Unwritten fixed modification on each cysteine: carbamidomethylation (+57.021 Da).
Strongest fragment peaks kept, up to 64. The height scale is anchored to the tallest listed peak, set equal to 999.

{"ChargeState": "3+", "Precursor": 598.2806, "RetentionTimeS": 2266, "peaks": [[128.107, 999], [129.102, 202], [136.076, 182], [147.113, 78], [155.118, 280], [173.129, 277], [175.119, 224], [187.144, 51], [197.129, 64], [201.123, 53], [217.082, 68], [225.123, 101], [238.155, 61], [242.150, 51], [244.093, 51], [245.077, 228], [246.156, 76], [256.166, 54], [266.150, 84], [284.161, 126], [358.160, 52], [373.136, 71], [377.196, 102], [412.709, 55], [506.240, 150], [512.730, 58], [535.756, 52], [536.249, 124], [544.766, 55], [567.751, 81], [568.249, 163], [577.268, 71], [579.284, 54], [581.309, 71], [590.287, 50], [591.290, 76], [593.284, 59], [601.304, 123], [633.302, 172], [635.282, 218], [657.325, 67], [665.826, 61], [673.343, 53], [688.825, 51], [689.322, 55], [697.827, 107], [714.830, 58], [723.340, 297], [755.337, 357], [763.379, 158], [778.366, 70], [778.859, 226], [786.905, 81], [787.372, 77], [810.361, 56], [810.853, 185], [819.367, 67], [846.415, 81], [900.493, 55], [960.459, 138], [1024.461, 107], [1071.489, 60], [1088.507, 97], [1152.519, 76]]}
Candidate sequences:
#1 [+42.0106]-LQDEIQNM[+15.9949]KEEMAR | 0.80
Measured neutral mass: 1791.820 Da
Identified fragments: 128.107: a1+ | 175.119: y1+ | 217.082: internal DE-CO | 242.150: internal IQ | 244.093: internal QD | 245.077: internal DE | 246.156: y2+ | 256.166: a2+ | 266.150: b2-H2O+ | 284.161: b2+ | 358.160: internal DEI | 373.136: internal QDE | 377.196: y3+ | 506.240: y4+ | 512.730: y8++ | 567.751: y9-H2O++ | 568.249: y9-NH3++ | 601.304: y10-CH4SO++ | 633.302: y10++ | 635.282: y5+ | 665.826: y11-CH4SO++ | 688.825: y11-H2O++ | 689.322: y11-H2O++ isotope | 697.827: y11++ | 723.340: y12-CH4SO++ | 755.337: y12++ | 763.379: y6+ | 787.372: y13-CH4SO++ | 810.361: y13-H2O++ | 810.853: y13-NH3++ | 819.367: y13++ | 846.415: y7-CH4SO+ | 960.459: y8-CH4SO+ | 1024.461: y8+ | 1152.519: y9+

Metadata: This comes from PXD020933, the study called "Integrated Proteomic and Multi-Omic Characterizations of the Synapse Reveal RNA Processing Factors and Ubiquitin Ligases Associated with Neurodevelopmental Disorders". The study covers Homo sapiens and Mus musculus. The proteins underwent trypsin digestion. MS/MS on Q Exactive, fragmentation by HCD.